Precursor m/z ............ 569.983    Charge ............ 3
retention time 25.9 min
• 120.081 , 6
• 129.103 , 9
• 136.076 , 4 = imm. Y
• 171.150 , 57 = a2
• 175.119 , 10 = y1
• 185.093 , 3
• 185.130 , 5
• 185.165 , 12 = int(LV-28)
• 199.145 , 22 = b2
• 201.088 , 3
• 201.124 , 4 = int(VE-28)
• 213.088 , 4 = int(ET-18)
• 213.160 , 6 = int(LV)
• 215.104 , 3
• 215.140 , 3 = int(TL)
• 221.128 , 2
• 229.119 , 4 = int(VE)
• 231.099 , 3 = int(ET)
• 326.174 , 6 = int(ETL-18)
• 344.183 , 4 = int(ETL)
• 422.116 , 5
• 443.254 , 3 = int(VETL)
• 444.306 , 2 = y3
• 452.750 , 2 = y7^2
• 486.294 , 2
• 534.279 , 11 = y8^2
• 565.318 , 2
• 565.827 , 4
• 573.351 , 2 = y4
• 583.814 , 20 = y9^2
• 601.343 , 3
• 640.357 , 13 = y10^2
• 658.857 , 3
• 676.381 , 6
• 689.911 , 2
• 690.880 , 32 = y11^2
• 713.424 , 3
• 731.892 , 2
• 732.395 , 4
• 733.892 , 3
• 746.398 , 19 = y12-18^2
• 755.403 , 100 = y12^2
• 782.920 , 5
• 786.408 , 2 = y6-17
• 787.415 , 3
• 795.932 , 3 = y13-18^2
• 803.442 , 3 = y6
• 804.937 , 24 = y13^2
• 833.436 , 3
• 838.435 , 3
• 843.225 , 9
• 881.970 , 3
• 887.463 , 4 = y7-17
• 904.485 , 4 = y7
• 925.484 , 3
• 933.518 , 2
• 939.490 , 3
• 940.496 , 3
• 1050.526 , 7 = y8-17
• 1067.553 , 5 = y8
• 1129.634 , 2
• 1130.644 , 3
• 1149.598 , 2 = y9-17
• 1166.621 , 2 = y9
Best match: VVETLVYTTEEIRR (high, 99%)
Share of listed intensity explained: 78%
Residues the ladder does not order: T9-E10, I12-R13

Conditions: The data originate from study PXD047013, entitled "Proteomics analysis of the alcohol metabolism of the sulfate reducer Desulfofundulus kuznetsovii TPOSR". Origin (species): Desulfofundulus sp. TPOSR. Experimental condition: strain: TPOSR (DSM 110707); genome: GCF_011393055.1; material: cells; treatment: lactate (20 mM) as electron donor; time: mid-exponential phase. The protein sample was treated with trypsin for digestion. Fragmentation was carried out by HCD, with Orbitrap Exploris 480 as the instrument.